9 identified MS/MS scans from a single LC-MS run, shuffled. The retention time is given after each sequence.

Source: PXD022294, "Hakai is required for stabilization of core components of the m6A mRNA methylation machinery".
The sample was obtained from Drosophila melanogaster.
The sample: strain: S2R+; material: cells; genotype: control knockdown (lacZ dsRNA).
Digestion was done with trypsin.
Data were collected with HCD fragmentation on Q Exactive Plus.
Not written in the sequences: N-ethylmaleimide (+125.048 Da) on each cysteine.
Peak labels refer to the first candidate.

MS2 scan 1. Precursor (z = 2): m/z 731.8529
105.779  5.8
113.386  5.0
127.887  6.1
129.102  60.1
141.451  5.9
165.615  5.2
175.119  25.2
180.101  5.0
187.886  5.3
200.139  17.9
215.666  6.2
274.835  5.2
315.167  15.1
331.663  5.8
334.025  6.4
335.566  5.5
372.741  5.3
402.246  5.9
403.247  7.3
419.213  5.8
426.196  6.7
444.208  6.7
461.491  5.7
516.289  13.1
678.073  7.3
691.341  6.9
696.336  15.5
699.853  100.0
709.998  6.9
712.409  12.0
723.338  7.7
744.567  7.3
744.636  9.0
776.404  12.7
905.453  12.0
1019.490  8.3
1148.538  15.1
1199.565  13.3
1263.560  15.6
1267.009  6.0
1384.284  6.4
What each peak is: y1 = 175.119, y3 = 402.246, y4 = 516.289, y6 = 776.404, y7 = 905.453, y8 = 1019.490, y9 = 1148.538, y10 = 1263.560, y11 2+ = 696.336, b2 = 200.139, b3 = 315.167, b4 = 444.208, y6-CH4SO = 712.409, y10-CH4SO = 1199.565, b4-H2O = 426.196, p-CH4SO 2+ = 699.853, p-NH3 2+ = 723.338
Best hit: AKDENEM[Oxidation]LNQVR (secure)
RT (min): 36.8

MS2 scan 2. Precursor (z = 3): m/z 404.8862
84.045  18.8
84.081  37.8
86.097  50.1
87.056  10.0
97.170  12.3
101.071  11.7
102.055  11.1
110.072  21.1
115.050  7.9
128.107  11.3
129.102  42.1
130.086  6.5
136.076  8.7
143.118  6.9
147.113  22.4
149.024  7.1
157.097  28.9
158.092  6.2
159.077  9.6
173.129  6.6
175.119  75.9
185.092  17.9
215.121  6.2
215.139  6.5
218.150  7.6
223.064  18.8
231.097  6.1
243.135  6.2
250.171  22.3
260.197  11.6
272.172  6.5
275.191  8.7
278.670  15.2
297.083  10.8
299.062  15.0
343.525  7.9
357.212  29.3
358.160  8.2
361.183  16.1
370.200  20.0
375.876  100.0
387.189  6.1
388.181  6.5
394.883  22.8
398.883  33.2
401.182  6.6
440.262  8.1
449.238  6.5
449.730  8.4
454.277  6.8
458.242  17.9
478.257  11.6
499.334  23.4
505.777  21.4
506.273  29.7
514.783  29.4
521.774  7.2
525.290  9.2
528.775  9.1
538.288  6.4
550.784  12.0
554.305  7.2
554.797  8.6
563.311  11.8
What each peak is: y1 = 175.119, y2 = 272.172, y5 2+ = 357.212, y7 2+ = 458.242, y8 2+ = 514.783, y8 3+ = 343.525, y9 2+ = 563.311, y9 3+ = 375.876, b2 = 185.092, y1-NH3 = 158.092, y7-H2O 2+ = 449.238, y7-NH3 2+ = 449.730, y8-H2O 2+ = 505.777, y8-NH3 2+ = 506.273, y9-H2O 2+ = 554.305, y9-NH3 2+ = 554.797, a2 = 157.097, p-H2O 3+ = 398.883, Imm-E-H2O = 84.045, Imm-L/I = 86.097, Imm-E = 102.055
Best hit: SPLSDRERPR (secure)
RT (min): 27.0

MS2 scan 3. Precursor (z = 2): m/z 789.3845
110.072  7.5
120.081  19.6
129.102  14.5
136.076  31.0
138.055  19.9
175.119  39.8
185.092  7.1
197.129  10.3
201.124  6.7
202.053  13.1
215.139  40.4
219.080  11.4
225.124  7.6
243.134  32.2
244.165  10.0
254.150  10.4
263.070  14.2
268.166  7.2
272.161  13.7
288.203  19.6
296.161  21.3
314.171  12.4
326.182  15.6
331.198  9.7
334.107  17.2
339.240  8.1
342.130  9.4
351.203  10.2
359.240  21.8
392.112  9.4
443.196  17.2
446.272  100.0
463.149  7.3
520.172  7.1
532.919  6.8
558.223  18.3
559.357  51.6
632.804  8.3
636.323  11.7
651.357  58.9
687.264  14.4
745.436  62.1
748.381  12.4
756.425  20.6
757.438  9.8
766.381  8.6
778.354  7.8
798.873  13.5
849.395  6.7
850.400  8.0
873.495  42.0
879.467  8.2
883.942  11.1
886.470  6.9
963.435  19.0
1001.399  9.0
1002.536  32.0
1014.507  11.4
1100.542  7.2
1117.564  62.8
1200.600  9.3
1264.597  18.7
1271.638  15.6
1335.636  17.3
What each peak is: y1 = 175.119, y2 = 288.203, y3 = 359.240, y4 = 446.272, y5 = 559.357, y6 = 745.436, y7 = 873.495, y8 = 1002.536, y9 = 1117.564, y10 = 1264.597, y10 2+ = 632.804, y11 = 1335.636, b2 = 243.134, b3 = 314.171, y9-NH3 = 1100.542, y10-CH4SO = 1200.600, y11-CH4SO = 1271.638, b2-H2O = 225.124, b3-H2O = 296.161, b4-H2O = 443.196, b5-H2O = 558.223, b6-H2O = 687.264, b8-H2O = 1001.399, a2 = 215.139, IS internal = 201.124, AM[Oxidation] internal = 219.080, ISA-H2O internal = 254.150, M[Oxidation]D internal = 263.070, ISA internal = 272.161, AM[Oxidation]D internal = 334.107, M[Oxidation]DE internal = 392.112, AM[Oxidation]DE internal = 463.149, M[Oxidation]DEQ internal = 520.172
Best hit: ELAM[Oxidation]DEQWISALR (secure)
RT (min): 167.8

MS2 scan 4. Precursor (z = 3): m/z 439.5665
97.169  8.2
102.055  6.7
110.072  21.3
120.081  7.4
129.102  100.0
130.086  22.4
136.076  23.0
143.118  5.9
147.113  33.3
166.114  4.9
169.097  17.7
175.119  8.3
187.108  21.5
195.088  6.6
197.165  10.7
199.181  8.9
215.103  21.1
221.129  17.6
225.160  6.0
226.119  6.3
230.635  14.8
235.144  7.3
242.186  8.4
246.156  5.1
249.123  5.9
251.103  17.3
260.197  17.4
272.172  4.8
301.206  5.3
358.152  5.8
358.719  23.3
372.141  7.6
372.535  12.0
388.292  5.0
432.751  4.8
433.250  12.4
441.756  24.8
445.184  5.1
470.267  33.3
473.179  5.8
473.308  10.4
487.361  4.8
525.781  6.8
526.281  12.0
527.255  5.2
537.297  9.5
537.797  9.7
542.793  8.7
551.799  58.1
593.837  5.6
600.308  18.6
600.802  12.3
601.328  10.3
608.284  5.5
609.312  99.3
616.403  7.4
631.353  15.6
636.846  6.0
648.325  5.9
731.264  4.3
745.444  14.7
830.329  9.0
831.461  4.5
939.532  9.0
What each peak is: y1 = 147.113, y2 = 260.197, y3 = 388.292, y4 = 487.361, y5 = 616.403, y6 = 745.444, y7 2+ = 441.756, y8 = 939.532, y8 2+ = 470.267, y9 2+ = 551.799, y10 2+ = 609.312, b2 = 215.103, b7 = 830.329, y1-H2O = 129.102, y1-NH3 = 130.086, y2-H2O = 242.186, y7-H2O 2+ = 432.751, y9-H2O 2+ = 542.793, y10-H2O 2+ = 600.308, y10-NH3 2+ = 600.802, a2 = 187.108, GH internal = 195.088, YGH internal = 358.152, DYGH internal = 473.179, Imm-E = 102.055, Imm-H = 110.072, Imm-Y = 136.076
Best hit: VDYGHEEVKLK (secure)
RT (min): 62.5

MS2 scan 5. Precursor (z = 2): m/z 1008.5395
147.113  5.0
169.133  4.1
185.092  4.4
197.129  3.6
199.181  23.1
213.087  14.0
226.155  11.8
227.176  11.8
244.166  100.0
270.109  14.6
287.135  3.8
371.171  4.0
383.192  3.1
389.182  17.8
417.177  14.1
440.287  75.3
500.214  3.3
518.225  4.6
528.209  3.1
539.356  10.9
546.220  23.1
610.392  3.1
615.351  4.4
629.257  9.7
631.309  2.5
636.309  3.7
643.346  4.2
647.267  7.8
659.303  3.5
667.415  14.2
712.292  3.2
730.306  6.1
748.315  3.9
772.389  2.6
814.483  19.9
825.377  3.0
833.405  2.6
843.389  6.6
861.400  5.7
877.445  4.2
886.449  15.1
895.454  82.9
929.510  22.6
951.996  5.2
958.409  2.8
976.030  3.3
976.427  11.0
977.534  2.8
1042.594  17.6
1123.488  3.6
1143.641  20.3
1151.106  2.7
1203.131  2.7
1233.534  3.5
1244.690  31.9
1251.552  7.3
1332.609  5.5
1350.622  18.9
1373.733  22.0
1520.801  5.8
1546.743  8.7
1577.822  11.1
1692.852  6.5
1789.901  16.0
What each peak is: y1 = 147.113, y2 = 244.166, y4 = 440.287, y5 = 539.356, y6 = 610.392, y7 = 667.415, y8 = 814.483, y9 = 929.510, y10 = 1042.594, y11 = 1143.641, y12 = 1244.690, y13 = 1373.733, y14 = 1520.801, y15 = 1577.822, y16 = 1692.852, y17 = 1789.901, y17 2+ = 895.454, y18 2+ = 951.996, b2 = 227.176, b6 = 643.346, b7 = 772.389, y2-H2O = 226.155, y17-H2O 2+ = 886.449, a2 = 199.181, a6 = 615.351, VP-CO internal = 169.133, PD-CO internal = 185.092, VP internal = 197.129, PD internal = 213.087, PDG internal = 270.109, LPDG internal = 383.192, PDGF internal = 417.177, PDGFE internal = 546.220, PDGFET internal = 647.267
Best hit: LLPDGFETTLDFGAVPVPK (secure)
RT (min): 212.3

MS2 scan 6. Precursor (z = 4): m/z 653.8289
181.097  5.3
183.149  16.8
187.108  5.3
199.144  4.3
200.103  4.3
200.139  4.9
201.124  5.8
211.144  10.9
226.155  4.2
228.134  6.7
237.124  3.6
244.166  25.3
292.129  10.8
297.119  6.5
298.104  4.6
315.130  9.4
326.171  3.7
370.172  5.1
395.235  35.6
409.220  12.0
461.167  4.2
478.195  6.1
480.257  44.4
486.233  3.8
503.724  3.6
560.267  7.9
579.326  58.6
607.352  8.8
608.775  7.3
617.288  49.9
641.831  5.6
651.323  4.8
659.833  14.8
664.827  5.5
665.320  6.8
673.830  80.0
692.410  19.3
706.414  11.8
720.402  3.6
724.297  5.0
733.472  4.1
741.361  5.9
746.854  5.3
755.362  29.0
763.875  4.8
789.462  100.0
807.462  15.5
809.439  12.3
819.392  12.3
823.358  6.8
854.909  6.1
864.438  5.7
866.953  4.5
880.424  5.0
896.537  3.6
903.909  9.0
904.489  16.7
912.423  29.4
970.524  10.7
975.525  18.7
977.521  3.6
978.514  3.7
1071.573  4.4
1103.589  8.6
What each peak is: y3 = 409.220, y4 = 480.257, y5 = 579.326, y6 = 692.410, y7 = 789.462, y7 2+ = 395.235, y8 = 904.489, y9 = 975.525, y10 = 1103.589, b9 2+ = 503.724, b10 2+ = 560.267, b11 2+ = 617.288, b12 2+ = 673.830, b13 2+ = 755.362, b14 2+ = 819.392, b15 2+ = 854.909, b16 2+ = 912.423, b11-NH3 2+ = 608.775, b12-H2O 2+ = 664.827, b12-NH3 2+ = 665.320, b13-NH3 2+ = 746.854, b16-NH3 2+ = 903.909, PL-CO internal = 183.149, QA internal = 200.103, NL-CO internal = 200.139, PL internal = 211.144, NL internal = 228.134, YQ internal = 292.129, QAD internal = 315.130, DPL internal = 326.171, YQAD internal = 478.195
Best hit: KTASYM[Oxidation]HGNLNLYQADPLVAFSR (secure)
RT (min): 161.7

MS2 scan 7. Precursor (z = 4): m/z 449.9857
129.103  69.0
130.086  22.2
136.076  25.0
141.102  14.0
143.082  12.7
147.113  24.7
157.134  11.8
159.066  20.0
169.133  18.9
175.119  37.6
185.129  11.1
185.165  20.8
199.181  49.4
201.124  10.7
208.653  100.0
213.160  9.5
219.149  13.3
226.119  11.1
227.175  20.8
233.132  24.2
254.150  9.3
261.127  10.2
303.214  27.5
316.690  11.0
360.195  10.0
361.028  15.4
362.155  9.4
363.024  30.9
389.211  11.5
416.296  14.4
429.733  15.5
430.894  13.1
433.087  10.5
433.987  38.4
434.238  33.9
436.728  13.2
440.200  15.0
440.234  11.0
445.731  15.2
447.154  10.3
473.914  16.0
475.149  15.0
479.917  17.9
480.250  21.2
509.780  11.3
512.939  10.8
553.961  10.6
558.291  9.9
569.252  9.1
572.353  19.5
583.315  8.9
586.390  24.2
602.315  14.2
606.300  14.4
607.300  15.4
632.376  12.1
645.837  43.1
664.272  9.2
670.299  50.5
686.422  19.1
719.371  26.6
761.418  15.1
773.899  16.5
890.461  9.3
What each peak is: y1 = 175.119, y2 = 303.214, y3 = 416.296, y3 2+ = 208.653, y5 = 632.376, y5 2+ = 316.690, y6 = 761.418, y7 = 890.461, y7 2+ = 445.731, y8 2+ = 509.780, y11 2+ = 645.837, y11 3+ = 430.894, y12 2+ = 719.371, y12 3+ = 479.917, y13 3+ = 512.939, b2 = 261.127, b3 = 360.195, y7-H2O 2+ = 436.728, y9-NH3 2+ = 558.291, a2 = 233.132, p-CH4SO 4+ = 433.987, p-CH4SO 4+ 13C = 434.238, y12 3+ 13C = 480.250
Best hit: M[Oxidation]LVFGTNKEETDLKR (secure)
RT (min): 85.1

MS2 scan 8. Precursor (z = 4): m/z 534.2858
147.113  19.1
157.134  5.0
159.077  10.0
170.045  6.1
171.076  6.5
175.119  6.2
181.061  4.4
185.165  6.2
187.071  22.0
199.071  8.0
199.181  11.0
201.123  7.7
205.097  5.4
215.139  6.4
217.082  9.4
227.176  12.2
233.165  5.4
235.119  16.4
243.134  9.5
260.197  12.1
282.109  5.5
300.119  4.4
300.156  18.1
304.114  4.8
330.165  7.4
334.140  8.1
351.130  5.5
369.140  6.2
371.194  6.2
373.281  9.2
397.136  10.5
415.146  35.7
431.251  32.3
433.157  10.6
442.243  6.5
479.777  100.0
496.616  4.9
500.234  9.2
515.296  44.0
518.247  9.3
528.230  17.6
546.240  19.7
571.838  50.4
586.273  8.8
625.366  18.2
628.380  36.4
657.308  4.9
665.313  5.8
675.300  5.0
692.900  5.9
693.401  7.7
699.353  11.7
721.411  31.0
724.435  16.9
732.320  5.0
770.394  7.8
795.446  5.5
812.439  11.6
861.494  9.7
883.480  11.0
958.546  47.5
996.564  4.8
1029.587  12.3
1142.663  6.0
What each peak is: y1 = 147.113, y2 = 260.197, y3 = 373.281, y5 = 625.366, y6 = 724.435, y7 = 861.494, y7 2+ = 431.251, y8 = 958.546, y8 2+ = 479.777, y9 = 1029.587, y9 2+ = 515.296, y10 = 1142.663, y10 2+ = 571.838, y11 2+ = 628.380, y12 2+ = 692.900, y13 2+ = 721.411, b2 = 217.082, b4 = 433.157, b5 = 546.240, b2-H2O = 199.071, b3-H2O = 300.119, b4-H2O = 415.146, b5-H2O = 528.230, b6-H2O = 675.300, b7-H2O = 732.320, a5 = 518.247, GE-CO internal = 159.077, GE internal = 187.071, LL-CO internal = 199.181, FG internal = 205.097, EL-CO internal = 215.139, LL internal = 227.176, PH internal = 235.119, EL internal = 243.134, GEL internal = 300.156, STD internal = 304.114, TDL internal = 330.165, FGE internal = 334.140, PHVHD internal = 586.273, PHVHDI internal = 699.353, y12 2+ 13C = 693.401
Best hit: ESTDLFGELLAPHVHDIIK (secure)
RT (min): 202.4

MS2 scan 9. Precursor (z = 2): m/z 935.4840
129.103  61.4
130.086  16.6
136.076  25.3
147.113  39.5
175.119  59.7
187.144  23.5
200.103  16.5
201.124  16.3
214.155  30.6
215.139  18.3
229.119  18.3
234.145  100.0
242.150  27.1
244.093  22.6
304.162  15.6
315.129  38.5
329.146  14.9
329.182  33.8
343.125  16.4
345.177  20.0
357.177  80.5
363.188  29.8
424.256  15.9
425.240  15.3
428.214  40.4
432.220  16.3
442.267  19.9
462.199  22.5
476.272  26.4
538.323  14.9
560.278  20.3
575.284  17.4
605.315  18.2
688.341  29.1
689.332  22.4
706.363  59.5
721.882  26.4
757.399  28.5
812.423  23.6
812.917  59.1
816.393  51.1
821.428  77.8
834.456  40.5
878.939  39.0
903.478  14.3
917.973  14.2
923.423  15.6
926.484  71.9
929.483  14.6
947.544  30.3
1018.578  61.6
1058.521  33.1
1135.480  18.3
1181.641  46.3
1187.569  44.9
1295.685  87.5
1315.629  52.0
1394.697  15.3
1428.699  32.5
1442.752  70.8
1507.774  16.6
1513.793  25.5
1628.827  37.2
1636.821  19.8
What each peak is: y1 = 147.113, y2 = 234.145, y3 = 363.188, y4 = 476.272, y5 = 605.315, y6 = 706.363, y7 = 834.456, y8 = 947.544, y9 = 1018.578, y10 = 1181.641, y11 = 1295.685, y12 = 1442.752, y12 2+ = 721.882, y13 = 1513.793, y13 2+ = 757.399, y14 2+ = 821.428, y15 2+ = 878.939, b2 = 229.119, b3 = 357.177, b4 = 428.214, b5 = 575.284, b6 = 689.332, b8 = 923.423, b12 = 1394.697, b13 = 1507.774, b14 = 1636.821, y1-H2O = 129.103, y1-NH3 = 130.086, y3-H2O = 345.177, y14-H2O 2+ = 812.423, y14-NH3 2+ = 812.917, a2 = 201.124, a3 = 329.182, p-H2O 2+ = 926.484, QA internal = 200.103, DQ internal = 244.093, DQA internal = 315.129, DQAF internal = 462.199, Imm-Y = 136.076
Best hit: IDQAFNYALKTELESK (secure)
RT (min): 141.0